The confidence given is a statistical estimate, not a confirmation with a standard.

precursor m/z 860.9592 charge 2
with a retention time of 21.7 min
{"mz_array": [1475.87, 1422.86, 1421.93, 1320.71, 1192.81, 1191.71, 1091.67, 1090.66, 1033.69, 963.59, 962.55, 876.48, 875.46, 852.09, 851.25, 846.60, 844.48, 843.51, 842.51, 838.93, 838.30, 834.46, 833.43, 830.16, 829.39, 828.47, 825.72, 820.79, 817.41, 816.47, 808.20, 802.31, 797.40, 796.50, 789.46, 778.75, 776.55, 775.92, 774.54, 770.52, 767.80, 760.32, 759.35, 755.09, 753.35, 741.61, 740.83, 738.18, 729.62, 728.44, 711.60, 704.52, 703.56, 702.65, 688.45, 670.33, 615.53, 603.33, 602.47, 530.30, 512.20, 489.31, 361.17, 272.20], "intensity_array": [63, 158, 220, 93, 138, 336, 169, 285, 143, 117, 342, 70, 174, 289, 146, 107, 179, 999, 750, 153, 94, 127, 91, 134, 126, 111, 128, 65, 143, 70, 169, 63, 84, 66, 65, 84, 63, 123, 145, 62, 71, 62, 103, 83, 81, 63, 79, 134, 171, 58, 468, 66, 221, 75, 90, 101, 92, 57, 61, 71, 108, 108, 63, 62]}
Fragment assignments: 489.31 [y4] | 602.47 [y5] | 703.56 [y6] | 774.54 [y7] | 875.46 [y8] | 962.55 [y9] | 1033.69 [y10] | 1090.66 [y11] | 1191.71 [y12] | 1320.71 [y13] | 1421.93 [y14] | 711.60 [y14^2+] | 775.92 [y15^2+] | 530.30 [b4] | 688.45 [b6] | 759.35 [b7] | 846.60 [b8] | 1475.87 [b14] | 702.65 [y14-18^2+] | 512.20 [b4-18] | 670.33 [b6-18] | 828.47 [b8-18] | 272.20 [a2] | 852.09 [prec-18^2+] | 704.52 [y6 iso1] | 760.32 [b7 iso1] | 876.48 [y8 iso1] | 963.59 [y9 iso1] | 1091.67 [y11 iso1] | 1192.81 [y12 iso1] | 1422.86 [y14 iso1]
Sequences that fit:
* (cam)-IETETGASTATISRVK, 85%
Modified residues: carbamidomethylation on the N-terminus; Elemental formula: C71H125N21O28; Error: +2.1 ppm; Share of listed intensity explained: 49%; Taxon: Bacillus subtilis; Measured neutral mass: 1719.904 Da; Residues the ladder does not order: S13-R14, V15-K16

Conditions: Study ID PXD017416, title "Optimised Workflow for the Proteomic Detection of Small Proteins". The sample derives from Bacillus subtilis subsp. subtilis str. 168. The sample: strain: 168 trp+; material: cells (intracellular proteins); extract: Lys-C digest; method: LTQ Orbitrap Elite, CID. Fragmentation: CID. Fragment m/z values are accurate only to about 0.5.